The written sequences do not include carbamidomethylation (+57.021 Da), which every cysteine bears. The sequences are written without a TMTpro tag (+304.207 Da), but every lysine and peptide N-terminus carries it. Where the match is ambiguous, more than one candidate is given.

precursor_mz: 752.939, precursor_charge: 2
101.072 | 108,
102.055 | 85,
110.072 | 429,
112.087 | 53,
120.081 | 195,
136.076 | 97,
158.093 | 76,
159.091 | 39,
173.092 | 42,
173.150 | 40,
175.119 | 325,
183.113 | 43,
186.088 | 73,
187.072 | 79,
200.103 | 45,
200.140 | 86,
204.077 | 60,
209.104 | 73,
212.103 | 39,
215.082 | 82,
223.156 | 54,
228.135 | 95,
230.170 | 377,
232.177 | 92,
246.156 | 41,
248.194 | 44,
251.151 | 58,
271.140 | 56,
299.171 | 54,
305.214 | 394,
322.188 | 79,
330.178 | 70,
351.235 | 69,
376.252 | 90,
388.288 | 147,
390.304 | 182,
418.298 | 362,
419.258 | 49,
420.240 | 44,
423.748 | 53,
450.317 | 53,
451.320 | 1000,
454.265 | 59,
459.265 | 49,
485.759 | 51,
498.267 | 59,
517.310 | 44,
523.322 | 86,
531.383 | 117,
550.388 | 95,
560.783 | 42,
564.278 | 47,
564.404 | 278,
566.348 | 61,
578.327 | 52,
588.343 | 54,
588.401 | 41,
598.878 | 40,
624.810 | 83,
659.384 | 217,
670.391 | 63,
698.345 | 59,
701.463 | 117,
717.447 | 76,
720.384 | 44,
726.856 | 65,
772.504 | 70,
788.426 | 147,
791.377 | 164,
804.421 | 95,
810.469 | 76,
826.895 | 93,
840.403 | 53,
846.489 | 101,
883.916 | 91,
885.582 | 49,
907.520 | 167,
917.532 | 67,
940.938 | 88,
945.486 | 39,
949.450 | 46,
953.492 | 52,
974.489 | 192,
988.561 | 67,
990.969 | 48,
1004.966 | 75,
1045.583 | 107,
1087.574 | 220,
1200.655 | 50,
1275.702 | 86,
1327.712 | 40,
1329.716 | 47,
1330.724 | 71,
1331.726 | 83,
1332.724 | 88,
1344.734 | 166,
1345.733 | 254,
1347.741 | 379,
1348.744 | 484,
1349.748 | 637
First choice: LLGEEAAGITAR
Est. probability: 0.99
Chemical formula: C59[13C]7H114N16[15N]2O21
Theoretical neutral mass: 1503.8581 Da
Intensity explained: 26%
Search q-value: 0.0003
Stretches of unproven order: I9-T10
Annotated peaks: 102.055 is immonium E; 112.087 is immonium R-NH3; 158.093 is y1-NH3; 175.119 is y1; 200.103 is int AAG; 246.156 is y2; 305.214 is intact tag; 330.178 is y3-NH3; 390.304 is a1; 418.298 is b1; 517.310 is y5; 531.383 is b2; 588.343 is y6; 588.401 is b3; 659.384 is y7; 717.447 is b4; 788.426 is y8; 846.489 is b5; 917.532 is b6; 974.489 is y10; 988.561 is b7; 1045.583 is b8; 1087.574 is y11

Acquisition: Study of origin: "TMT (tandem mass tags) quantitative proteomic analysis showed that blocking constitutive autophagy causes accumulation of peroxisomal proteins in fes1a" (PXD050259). The sample originates from Arabidopsis thaliana. Conditions of this sample: material: seedlings; medium: MS solid medium. Proteolysis was carried out with trypsin. Fragmentation: HCD; instrument: Q Exactive HF.